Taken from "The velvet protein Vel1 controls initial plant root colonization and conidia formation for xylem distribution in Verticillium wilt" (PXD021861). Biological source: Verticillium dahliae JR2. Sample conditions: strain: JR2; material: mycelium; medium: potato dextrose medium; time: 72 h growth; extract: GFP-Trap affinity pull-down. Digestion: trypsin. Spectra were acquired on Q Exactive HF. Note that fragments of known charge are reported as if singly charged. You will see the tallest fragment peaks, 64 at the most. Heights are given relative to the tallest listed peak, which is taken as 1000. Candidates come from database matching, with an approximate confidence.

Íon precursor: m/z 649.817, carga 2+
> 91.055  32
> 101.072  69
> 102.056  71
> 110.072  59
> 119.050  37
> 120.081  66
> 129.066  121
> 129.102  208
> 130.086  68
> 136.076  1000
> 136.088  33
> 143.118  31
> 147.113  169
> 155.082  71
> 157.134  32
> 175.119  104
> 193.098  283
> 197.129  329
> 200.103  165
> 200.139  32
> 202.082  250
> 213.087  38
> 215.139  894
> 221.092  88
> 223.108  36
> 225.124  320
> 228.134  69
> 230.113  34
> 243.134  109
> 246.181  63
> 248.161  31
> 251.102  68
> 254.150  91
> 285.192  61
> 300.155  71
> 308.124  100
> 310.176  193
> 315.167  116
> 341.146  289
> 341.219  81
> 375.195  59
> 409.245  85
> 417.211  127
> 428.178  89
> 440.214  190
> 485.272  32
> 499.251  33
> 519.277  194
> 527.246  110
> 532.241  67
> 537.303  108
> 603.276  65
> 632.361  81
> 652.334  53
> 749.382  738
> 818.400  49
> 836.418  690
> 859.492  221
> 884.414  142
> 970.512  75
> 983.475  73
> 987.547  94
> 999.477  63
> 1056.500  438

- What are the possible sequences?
  ELGYSPDQVYK
Posterior probability: 0.99

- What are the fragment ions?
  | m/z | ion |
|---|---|
| 136.08 | Y immonium |
| 215.14 | a2 |
| 749.38 | y6 |
| 836.42 | y7 |
| 1056.50 | y9 |
| 225.12 | b2-H2O |
| 341.15 | int. PDQ |
| 193.10 | int. GY-CO |
| 129.10 | y1-H2O |
| 310.18 | y2 |
| 440.21 | int. PDQV |
| 147.11 | y1 |
| 243.13 | b2 |
| 537.30 | y4 |
| 308.12 | int. GYS |
| 428.18 | int. SPDQ |
| 221.09 | int. GY |
| 409.25 | y3 |
| 300.16 | b3 |
| 102.06 | a1 |
| 101.07 | Q immonium |
| 228.13 | int. QV |
| 251.10 | int. YS |
| 130.09 | y1-NH3 |
| 532.24 | b5-H2O |
| 603.28 | int. PDQVY |
| 999.48 | y8 |
| 375.20 | y6^2+ |
| 652.33 | y5 |
| 818.40 | y7-H2O |
| 213.09 | int. PD |
| 223.11 | int. YS-CO |
| 200.14 | int. QV-CO |

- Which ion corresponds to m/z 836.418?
  The signal at m/z 836.418 corresponds to y7, namely the last 7 residues (SPDQVYK), charge 1+.